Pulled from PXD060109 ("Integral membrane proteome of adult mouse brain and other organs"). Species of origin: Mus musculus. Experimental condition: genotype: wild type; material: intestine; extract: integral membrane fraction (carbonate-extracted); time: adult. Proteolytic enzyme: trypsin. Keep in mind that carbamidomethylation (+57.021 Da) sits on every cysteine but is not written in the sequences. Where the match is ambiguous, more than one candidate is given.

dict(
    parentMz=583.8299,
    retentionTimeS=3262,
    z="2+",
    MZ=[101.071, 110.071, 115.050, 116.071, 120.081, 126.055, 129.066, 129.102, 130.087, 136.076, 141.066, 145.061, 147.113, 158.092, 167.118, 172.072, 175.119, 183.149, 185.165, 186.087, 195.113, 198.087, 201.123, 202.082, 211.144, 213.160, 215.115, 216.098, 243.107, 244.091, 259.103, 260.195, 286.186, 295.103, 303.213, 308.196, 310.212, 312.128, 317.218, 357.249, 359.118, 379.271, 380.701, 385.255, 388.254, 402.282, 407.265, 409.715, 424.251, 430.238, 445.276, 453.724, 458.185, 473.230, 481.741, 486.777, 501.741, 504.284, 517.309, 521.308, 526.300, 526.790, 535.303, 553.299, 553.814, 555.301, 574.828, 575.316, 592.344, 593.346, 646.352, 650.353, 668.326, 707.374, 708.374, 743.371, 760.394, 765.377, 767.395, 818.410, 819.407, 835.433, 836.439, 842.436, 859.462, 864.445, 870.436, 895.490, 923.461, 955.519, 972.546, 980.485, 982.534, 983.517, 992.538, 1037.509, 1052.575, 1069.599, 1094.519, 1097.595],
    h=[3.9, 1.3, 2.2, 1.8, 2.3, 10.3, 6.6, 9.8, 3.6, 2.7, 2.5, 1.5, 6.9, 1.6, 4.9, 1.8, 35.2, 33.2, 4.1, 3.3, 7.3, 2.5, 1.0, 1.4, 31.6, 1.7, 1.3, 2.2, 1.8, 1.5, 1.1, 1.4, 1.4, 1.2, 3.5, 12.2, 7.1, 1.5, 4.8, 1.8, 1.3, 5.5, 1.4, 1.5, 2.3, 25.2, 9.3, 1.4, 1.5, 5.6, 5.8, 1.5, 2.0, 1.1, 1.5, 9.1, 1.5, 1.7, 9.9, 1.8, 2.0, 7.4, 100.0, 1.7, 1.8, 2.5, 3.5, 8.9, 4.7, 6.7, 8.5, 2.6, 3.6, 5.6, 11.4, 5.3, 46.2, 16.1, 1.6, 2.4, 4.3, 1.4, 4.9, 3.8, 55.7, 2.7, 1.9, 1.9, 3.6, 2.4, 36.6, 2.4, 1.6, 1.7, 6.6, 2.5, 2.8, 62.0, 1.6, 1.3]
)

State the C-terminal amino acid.
Residue: arginine (R).

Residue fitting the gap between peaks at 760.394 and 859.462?
The peaks are 99.068 apart, matching valine (V) with residue mass 99.068.

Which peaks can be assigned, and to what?
158.092 -> y1-NH3, 167.118 -> a2, 175.119 -> y1, 183.149 -> PL-CO internal, 185.165 -> LV-CO internal, 195.113 -> b2, 211.144 -> PL internal, 213.160 -> LV internal, 216.098 -> NE-CO internal, 244.091 -> NE internal, 286.186 -> y2-NH3, 303.213 -> y2, 308.196 -> b3, 310.212 -> PLV internal, 359.118 -> NED internal, 379.271 -> a4, 380.701 -> y6^2, 385.255 -> y3-NH3, 402.282 -> y3, 407.265 -> b4, 430.238 -> y7^2, 458.185 -> VNED internal, 486.777 -> y8^2, 504.284 -> b5-NH3, 517.309 -> y4, 521.308 -> b5, 526.300 -> y9-H2O^2, 526.790 -> y9-NH3^2, 535.303 -> y9^2, 553.299 -> PLVNE internal, 574.828 -> precursor-H2O^2, 575.316 -> precursor-NH3^2, 646.352 -> y5, 650.353 -> b6, 668.326 -> PLVNED internal, 743.371 -> y6-NH3, 760.394 -> y6, 765.377 -> b7, 842.436 -> y7-NH3, 859.462 -> y7, 864.445 -> b8, 955.519 -> y8-NH3, 972.546 -> y8, 992.538 -> b9, 1052.575 -> y9-NH3, 1069.599 -> y9

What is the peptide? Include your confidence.
PPLVNEDVKR
How sure: almost certain

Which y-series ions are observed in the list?
y1, y2, y3, y4, y5, y6, y7, y8 and y9.